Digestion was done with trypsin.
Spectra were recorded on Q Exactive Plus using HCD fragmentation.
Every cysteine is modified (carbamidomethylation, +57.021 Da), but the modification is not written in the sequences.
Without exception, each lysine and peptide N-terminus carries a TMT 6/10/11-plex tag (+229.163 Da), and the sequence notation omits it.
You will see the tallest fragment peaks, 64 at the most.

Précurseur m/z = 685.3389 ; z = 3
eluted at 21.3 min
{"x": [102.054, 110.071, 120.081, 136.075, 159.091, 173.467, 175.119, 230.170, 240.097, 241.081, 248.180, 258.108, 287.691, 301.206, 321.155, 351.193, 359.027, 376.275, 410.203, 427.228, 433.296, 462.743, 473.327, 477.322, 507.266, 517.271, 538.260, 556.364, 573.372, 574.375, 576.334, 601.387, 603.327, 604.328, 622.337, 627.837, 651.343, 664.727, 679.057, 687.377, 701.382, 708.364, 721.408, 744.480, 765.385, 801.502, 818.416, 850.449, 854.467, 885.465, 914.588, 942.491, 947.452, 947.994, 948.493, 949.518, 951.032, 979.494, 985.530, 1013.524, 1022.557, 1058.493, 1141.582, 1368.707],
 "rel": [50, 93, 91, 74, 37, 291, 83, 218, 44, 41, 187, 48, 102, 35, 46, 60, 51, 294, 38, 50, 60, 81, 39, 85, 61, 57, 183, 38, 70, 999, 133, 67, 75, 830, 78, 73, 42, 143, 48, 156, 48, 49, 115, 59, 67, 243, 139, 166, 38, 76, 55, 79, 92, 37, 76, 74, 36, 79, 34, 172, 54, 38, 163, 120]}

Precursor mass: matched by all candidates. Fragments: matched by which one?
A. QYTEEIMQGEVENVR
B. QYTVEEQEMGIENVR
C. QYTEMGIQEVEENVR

B, QYTVEEQEMGIENVR. How many b and y ions does each candidate match? 3 for A, 10 for B and 3 for C.

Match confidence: 0.99
Explained peaks: 102.054 = imm. E; 136.075 = imm. Y; 175.119 = y_1; 230.170 = tag ion; 517.271 = y_4; 538.260 = y_9^2+; 604.328 = b_3-H2O; 622.337 = b_3; 687.377 = y_6; 721.408 = b_4; 818.416 = y_7; 850.449 = b_5; 947.452 = y_8; 979.494 = b_6; 1058.493 = y_9-NH3